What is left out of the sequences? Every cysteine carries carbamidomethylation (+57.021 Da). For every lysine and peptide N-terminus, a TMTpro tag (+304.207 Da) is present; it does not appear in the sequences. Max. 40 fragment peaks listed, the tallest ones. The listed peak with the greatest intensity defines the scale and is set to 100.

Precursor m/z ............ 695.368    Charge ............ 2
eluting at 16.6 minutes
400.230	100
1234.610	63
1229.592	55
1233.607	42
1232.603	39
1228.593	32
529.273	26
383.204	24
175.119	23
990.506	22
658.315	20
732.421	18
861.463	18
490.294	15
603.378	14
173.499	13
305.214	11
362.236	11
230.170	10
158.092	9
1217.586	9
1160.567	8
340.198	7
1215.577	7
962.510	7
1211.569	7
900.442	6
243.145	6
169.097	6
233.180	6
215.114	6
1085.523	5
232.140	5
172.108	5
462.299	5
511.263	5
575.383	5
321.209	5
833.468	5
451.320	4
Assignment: GQLEEEPAGR (99%)
Modifications: only the fixed ones
Molecular formula: C52[13C]7H97N15[15N]2O21
Share of listed intensity explained: 53%
Neutral mass: 1388.721 Da
Peak assignments:
y1-NH3	158.092
PA internal	169.097
y1	175.119
y2-NH3	215.114
y2	232.140
tag ion	305.214
b1	362.236
y4-NH3	383.204
y4	400.230
a2	462.299
b2	490.294
y5-H2O	511.263
y5	529.273
a3	575.383
b3	603.378
y6	658.315
b4	732.421
a5	833.468
b5	861.463
y8	900.442
a6	962.510
b6	990.506

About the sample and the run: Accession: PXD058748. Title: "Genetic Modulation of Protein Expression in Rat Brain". Organism: Rattus norvegicus. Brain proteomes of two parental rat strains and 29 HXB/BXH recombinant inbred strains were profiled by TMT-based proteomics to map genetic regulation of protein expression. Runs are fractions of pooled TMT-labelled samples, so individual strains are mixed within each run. Recorded for this sample: material: whole brain. Digestion of the proteins employed trypsin. Precursors were fragmented using HCD; instrument: Orbitrap Fusion.